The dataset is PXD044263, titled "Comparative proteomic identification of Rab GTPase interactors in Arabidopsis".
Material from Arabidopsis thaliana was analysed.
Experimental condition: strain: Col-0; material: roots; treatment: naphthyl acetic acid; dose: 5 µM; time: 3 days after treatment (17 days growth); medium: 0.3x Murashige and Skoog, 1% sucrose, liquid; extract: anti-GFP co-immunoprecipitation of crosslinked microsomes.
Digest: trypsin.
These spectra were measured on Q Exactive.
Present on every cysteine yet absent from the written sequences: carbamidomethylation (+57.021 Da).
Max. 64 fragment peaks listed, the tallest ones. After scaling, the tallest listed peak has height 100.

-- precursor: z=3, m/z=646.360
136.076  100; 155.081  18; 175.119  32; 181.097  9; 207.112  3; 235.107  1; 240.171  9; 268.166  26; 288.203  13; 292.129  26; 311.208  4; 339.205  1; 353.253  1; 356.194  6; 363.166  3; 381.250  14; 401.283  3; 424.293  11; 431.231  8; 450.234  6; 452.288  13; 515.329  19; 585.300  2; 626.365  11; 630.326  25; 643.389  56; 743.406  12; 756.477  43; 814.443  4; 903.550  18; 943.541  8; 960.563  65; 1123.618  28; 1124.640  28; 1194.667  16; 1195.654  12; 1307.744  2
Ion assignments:
175.12: y1
288.20: y2
401.28: y3
515.33: y4
643.39: y5
756.48: y6
903.55: y7
960.56: y8
1123.62: y9
1194.67: y10
1307.74: y11
292.13: b2
363.17: b3
630.33: b6
743.41: b7
814.44: b8
626.37: y5-NH3
943.54: y8-NH3
155.08: internal-PG
207.11: internal-AY-CO
235.11: internal-AY
268.17: internal-PGL
339.21: internal-APGL
356.19: internal-LQN
381.25: internal-PGLL
452.29: internal-PGLLA
136.08: imm. Y
Proposed peptide: YQAPGLLAYGFLQNILR
P(correct): 0.99
Modifications: none
Chemical formula: C92H141N23O23
Calculated mass: 1936.0571 Da
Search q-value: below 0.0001
Stretches of unproven order: Y1-Q2, P4-L6